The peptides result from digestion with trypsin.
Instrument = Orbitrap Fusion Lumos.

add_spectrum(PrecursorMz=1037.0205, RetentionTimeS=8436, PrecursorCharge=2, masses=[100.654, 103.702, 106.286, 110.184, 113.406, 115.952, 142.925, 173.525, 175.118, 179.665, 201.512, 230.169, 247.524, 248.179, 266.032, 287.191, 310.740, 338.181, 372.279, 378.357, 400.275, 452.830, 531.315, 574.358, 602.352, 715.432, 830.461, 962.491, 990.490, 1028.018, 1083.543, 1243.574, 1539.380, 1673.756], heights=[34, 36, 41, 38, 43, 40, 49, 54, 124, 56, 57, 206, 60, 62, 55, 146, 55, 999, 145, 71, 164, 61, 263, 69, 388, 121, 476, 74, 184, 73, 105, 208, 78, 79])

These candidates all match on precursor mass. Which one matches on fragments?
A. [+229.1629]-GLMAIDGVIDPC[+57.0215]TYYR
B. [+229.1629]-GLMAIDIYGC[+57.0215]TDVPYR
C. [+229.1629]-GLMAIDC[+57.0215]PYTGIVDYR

C, i.e. [+229.1629]-GLMAIDC[+57.0215]PYTGIVDYR.

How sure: 99%
Peak labels: y1 +R = 175.118 | y2 +Y = 338.181 | y9 = 1083.543 | y10 +C[+57.0215] = 1243.574 | y14 = 1673.756 | b1 +[+229.1629]-G = 287.191 | b2 +L = 400.275 | b3 +M = 531.315 | b4 +A = 602.352 | b5 +I = 715.432 | b6 +D = 830.461 | b7 +C[+57.0215] = 990.490 | a2 = 372.279 | a4 = 574.358 | a7 = 962.491 | prec-H2O(2+) = 1028.018 | cleaved tag = 230.169